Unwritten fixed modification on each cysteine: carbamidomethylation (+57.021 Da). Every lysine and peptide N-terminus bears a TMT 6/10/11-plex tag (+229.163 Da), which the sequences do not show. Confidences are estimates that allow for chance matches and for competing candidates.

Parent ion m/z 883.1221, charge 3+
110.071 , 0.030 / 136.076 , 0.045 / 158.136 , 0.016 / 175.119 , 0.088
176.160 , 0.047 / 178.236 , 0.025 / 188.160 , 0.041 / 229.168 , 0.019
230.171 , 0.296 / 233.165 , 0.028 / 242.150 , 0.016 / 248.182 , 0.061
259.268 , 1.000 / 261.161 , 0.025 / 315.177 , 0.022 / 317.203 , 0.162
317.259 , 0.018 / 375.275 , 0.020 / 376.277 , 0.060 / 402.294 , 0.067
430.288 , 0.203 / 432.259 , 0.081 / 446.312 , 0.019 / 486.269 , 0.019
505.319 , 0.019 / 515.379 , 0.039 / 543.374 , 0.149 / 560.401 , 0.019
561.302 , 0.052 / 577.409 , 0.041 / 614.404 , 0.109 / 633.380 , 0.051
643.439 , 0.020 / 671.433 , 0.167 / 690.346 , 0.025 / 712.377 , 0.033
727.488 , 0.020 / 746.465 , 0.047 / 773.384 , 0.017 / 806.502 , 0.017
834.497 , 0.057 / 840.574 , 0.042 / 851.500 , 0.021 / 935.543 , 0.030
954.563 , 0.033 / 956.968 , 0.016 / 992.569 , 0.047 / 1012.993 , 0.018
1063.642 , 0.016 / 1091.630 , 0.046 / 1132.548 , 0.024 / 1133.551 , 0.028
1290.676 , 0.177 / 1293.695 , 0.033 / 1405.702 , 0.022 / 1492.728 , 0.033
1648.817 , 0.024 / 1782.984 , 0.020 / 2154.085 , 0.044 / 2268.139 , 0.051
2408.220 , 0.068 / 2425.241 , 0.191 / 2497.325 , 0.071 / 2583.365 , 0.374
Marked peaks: y1+ +R 175.119 | y4+ +GSL 432.259 | y5+ +E 561.302 | y6+ +E 690.346 | b1+ +S 317.203 | b2+ +I 430.288 | b3+ +I 543.374 | b4+ +Q 671.433 | b5+ +Y 834.497 | b6+ +T 935.543 | b7+ +G 992.569 | b8+ +V 1091.630 | b10+ +SD 1293.695 | y7-CH4SO+ 773.384 | y9-CH4SO+ 1290.676 | y10-CH4SO+ 1405.702 | y11-CH4SO+ 1492.728 | y13-CH4SO+ 1648.817 | y17-CH4SO+ 2154.085 | a2+ 402.294 | a3+ 515.379 | a4+ 643.439 | a5+ 806.502 | a8+ 1063.642 | imm Y 136.076 | whole tag 230.171
Leading candidate: SIIQYTGVSDCKM(ox)EEGSLR - confident, 99%
PTMs: oxidation on M13
Calculated monoisotopic mass: 2646.3399 Da
Share of listed intensity explained: 41%
Bonds covered: 13 of 18
Protein: Aspartyl/glutamyl-tRNA(Asn/Gln) amidotransferase subunit B (gatB, O30509)
Protein positions: 173-191
Protein's organism: Bacillus subtilis
Order not fixed by the main ion series: S9-D10, C11-M13, G16-L18

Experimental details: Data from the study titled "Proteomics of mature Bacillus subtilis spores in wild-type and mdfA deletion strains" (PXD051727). The biological source of the sample is Bacillus subtilis PY79. Conditions of this sample: strain: PY79; material: mature spores; extract: high pH reversed-phase peptide fraction; fraction: 4. Proteins were subjected to digestion with trypsin. Source instrument: Orbitrap Fusion.